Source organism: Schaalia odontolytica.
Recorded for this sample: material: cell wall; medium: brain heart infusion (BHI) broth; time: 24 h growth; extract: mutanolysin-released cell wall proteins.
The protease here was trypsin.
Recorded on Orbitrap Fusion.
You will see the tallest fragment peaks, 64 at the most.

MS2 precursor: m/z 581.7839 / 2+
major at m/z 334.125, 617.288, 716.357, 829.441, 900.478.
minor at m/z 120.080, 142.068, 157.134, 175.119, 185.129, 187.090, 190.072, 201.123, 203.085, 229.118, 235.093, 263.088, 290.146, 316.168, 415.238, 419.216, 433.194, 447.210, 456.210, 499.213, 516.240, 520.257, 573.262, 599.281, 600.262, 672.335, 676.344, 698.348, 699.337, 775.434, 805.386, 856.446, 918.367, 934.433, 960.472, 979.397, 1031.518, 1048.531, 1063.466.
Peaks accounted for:
* 175.119 = y1 +R
* 290.146 = y2 +D
* 516.240 = y4 +PE
* 617.288 = y5 +T
* 716.357 = y6 +V
* 829.441 = y7 +I
* 900.478 = y8 +A
* 1031.518 = y9 +M
* 263.088 = b2 +MM
* 334.125 = b3 +A
* 447.210 = b4 +I
* 499.213 = y4-NH3
* 599.281 = y5-H2O
* 600.262 = y5-NH3
* 698.348 = y6-H2O
* 699.337 = y6-NH3
* 235.093 = a2
* 419.216 = a4
* 157.134 = int(AI-CO)
* 185.129 = int(AI)
* 201.123 = int(VT)
* 203.085 = int(MA)
* 316.168 = int(MAI)
* 415.238 = int(MAIV)
Sequence: MMAIVTPEDR (0.99)
Modifications: none; Matched intensity: 87%; Bonds covered: 8 of 9; Organism: Schaalia odontolytica